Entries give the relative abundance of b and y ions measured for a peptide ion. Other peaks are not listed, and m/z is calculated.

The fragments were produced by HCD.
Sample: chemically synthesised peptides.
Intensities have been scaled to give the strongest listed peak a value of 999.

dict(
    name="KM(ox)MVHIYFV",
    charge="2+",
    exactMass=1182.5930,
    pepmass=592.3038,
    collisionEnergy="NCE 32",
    mz_array=[118.086, 265.155, 322.156, 378.698, 428.218, 460.230, 506.247, 533.764, 643.305, 678.361, 756.390, 919.453],
    intensity_array=[70, 490, 879, 579, 100, 330, 100, 70, 999, 60, 320, 160],
    ann=["y1", "y2", "b5++", "b6++", "y3", "b7++", "b4", "b8++", "b5", "y5", "b6", "b7"]
)

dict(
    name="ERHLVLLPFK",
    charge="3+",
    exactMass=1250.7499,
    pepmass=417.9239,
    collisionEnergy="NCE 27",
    mz_array=[147.113, 196.121, 212.109, 252.663, 268.651, 286.151, 294.181, 318.185, 374.727, 391.234, 423.210, 431.269, 479.795, 504.318, 536.294, 617.402, 635.362, 716.471, 748.446, 829.555, 861.531],
    intensity_array=[210, 30, 80, 20, 270, 80, 120, 330, 330, 999, 609, 290, 50, 260, 500, 390, 270, 140, 210, 20, 160],
    ann=["y1", "y3++", "b3++", "y4++", "b4++", "b2", "y2", "b5++", "b6++", "y3", "b3", "b7++", "b8++", "y4", "b4", "y5", "b5", "y6", "b6", "y7", "b7"]
)

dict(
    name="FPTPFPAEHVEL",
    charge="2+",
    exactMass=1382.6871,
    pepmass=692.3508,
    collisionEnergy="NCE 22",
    mz_array=[132.102, 245.128, 261.145, 346.176, 360.213, 471.240, 497.272, 512.748, 519.766, 562.282, 570.290, 590.297, 618.817, 626.314, 626.803, 687.350, 794.404, 887.430, 1024.489, 1038.526, 1123.557, 1139.573],
    intensity_array=[60, 170, 50, 340, 100, 40, 30, 250, 90, 639, 340, 70, 220, 80, 999, 50, 180, 70, 140, 569, 220, 240],
    ann=["y1", "b2", "y2", "b3", "y3", "y8++", "y4", "b9++", "y9++", "b10++", "y10++", "b5", "y11++", "y5", "b11++", "b6", "y7", "b8", "b9", "y9", "b10", "y10"]
)

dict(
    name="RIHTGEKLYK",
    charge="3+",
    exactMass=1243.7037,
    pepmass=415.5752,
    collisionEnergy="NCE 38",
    mz_array=[147.113, 204.129, 270.192, 283.164, 310.176, 347.685, 407.251, 411.733, 423.260, 468.275, 508.299, 551.355, 565.320, 694.363, 737.419, 822.458],
    intensity_array=[999, 490, 859, 210, 559, 140, 859, 180, 200, 190, 120, 100, 190, 809, 150, 410],
    ann=["y1", "b3++", "b2", "b5++", "y2", "b6++", "b3", "b7++", "y3", "b8++", "b4", "y4", "b5", "b6", "y6", "b7"]
)

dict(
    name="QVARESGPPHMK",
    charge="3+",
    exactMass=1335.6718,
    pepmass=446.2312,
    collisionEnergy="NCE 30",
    mz_array=[147.113, 228.134, 278.153, 305.163, 333.673, 377.189, 413.214, 415.212, 512.265, 519.761, 530.270, 555.280, 595.790, 604.814, 609.318, 666.339, 728.369, 753.371],
    intensity_array=[390, 16, 515, 375, 78, 16, 31, 265, 999, 94, 78, 999, 203, 343, 375, 297, 94, 109],
    ann=["y1", "b2", "y2", "y5++", "y6++", "y7++", "b8++", "y3", "y4", "y9++", "b10++", "y10++", "b11++", "y11++", "y5", "y6", "b7", "y7"]
)

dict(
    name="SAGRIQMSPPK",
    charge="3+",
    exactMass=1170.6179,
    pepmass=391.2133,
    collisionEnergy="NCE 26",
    mz_array=[147.113, 159.076, 171.113, 244.166, 307.174, 341.218, 372.199, 428.250, 485.283, 507.282, 542.800, 559.291, 613.342, 687.349, 744.382],
    intensity_array=[80, 150, 30, 140, 30, 370, 60, 100, 30, 999, 400, 60, 60, 10, 90],
    ann=["y1", "b2", "y3++", "y2", "b6++", "y3", "b4", "y4", "b5", "y9++", "y10++", "y5", "b6", "y6", "b7"]
)

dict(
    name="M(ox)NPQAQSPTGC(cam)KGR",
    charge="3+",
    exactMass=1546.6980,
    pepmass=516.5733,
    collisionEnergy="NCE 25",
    mz_array=[262.086, 388.198, 431.714, 495.743, 531.261, 558.234, 595.291, 643.817, 700.839, 775.388, 862.420, 1061.516],
    intensity_array=[230, 50, 40, 30, 80, 10, 60, 999, 40, 40, 20, 10],
    ann=["b2", "y7++", "y8++", "y9++", "y10++", "b5", "y11++", "y12++", "y13++", "y7", "y8", "y10"]
)

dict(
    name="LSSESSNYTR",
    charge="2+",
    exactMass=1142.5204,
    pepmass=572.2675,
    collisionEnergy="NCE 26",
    mz_array=[175.119, 201.123, 276.167, 288.155, 364.172, 417.198, 428.693, 439.230, 472.209, 504.230, 515.725, 553.273, 640.305, 727.337, 856.380, 943.412, 1030.444],
    intensity_array=[50, 460, 90, 30, 20, 60, 20, 80, 150, 20, 80, 110, 300, 819, 280, 999, 519],
    ann=["y1", "b2", "y2", "b3", "y6++", "b4", "y7++", "y3", "y8++", "b5", "y9++", "y4", "y5", "y6", "y7", "y8", "y9"]
)